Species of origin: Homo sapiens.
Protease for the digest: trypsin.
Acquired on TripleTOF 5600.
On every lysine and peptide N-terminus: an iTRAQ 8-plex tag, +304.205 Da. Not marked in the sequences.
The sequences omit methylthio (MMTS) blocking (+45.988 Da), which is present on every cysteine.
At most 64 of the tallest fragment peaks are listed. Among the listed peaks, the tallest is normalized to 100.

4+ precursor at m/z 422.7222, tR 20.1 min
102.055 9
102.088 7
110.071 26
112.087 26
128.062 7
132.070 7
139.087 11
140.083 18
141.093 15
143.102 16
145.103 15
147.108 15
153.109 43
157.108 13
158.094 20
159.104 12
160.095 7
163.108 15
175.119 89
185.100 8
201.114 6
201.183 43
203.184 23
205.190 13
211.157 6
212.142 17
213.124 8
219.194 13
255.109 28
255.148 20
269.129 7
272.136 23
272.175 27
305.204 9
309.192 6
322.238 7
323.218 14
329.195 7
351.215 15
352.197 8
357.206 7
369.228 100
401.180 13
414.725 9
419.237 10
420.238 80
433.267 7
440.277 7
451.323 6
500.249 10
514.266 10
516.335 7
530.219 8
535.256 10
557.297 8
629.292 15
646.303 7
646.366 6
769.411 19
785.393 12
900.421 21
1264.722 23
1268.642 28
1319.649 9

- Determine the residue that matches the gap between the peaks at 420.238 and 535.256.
  The match is aspartate (D): gap 115.018, residue mass 115.027.

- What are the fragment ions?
  y1 175.119
y2 272.175
y3 369.228
y10 1268.642
b1 420.238
b2 535.256
b8 1319.649
y1-18 157.108
y1-17 158.094
y2-17 255.148
y3-18 351.215
y3-17 352.197
internal ERD 401.180
internal DRVE 500.249
internal RVEE 514.266
internal EERD 530.219
immonium E 102.055
immonium R-17 112.087

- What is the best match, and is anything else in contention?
  DDRVEERDPPR
P(correct): 99%

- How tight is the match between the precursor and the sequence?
  Calculated m/z: 422.7221; error: +0.3 ppm.

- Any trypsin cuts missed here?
  2 missed: after R3 and R7.